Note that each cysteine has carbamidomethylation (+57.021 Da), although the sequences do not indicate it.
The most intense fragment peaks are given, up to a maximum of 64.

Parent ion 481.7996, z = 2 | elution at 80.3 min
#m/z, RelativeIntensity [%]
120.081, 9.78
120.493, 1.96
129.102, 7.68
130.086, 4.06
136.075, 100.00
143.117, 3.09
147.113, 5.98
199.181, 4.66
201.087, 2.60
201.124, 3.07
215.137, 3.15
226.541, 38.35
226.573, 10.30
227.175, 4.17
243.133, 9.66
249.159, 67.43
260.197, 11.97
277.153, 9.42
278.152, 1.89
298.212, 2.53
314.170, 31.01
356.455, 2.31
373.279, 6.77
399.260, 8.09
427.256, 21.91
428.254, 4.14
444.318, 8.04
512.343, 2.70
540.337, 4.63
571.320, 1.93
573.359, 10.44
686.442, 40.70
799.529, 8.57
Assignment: YILEALIK (confidence 0.99)
PTMs: none | Calculated monoisotopic mass: 961.5848 Da | Precursor mass error: -0.2 ppm | Intensity explained: 80% | Cleavages seen: 7 of 7 | From protein: Isoleucine--tRNA ligase (ileS, A0ABX5QSI5) | Protein's organism: Fervidobacterium changbaicum | Specificity: one end was not made by the enzyme | Residues whose order the peaks leave open: none
Annotated peaks:
ion	m/z
y1	147.11
y2	260.20
y3	373.28
y4	444.32
y5	573.36
y6	686.44
y7	799.53
b2	277.15
y1-H2O	129.10
y1-NH3	130.09
a2	249.16
int(IL-CO)	199.18
int(EA)	201.09
int(LE-CO)	215.14
int(IL)	227.18
int(LE)	243.13
int(ALI)	298.21
int(LEA)	314.17
int(ILEA)	427.26
Y immonium	136.08

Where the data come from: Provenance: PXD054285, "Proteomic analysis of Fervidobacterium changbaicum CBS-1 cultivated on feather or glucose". In terms of species, the sample is from Fervidobacterium changbaicum. Sample details: strain: CBS-1; genome: CP026721. Protease: trypsin. MS used: Orbitrap Exploris 480.